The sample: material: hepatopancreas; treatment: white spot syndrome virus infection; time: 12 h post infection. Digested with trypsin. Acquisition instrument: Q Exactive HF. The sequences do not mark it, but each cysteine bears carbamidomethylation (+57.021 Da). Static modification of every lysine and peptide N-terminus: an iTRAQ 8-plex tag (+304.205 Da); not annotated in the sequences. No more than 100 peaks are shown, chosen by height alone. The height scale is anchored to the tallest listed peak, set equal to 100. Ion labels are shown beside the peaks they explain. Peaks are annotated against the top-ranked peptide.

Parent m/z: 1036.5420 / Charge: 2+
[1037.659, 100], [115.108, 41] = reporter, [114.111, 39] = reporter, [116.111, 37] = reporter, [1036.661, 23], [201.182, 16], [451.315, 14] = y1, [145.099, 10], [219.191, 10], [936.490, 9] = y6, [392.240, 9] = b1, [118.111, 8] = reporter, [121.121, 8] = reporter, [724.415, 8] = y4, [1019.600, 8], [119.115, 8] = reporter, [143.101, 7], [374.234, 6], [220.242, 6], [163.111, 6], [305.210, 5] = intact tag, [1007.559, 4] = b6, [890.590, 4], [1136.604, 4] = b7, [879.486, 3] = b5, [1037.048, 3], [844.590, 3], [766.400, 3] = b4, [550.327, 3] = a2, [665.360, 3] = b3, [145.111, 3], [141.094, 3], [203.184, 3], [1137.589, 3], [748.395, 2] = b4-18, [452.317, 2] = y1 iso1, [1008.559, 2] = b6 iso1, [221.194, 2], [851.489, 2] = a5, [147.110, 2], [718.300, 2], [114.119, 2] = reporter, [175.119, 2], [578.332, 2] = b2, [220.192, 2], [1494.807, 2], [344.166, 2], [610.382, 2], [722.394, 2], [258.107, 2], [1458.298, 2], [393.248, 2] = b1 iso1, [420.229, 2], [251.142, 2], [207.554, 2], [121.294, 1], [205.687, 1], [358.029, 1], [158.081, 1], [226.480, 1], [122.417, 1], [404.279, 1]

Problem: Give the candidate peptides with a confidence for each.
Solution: SWSTLQEPDGSEK
Reliability: 99%

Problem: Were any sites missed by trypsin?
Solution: No.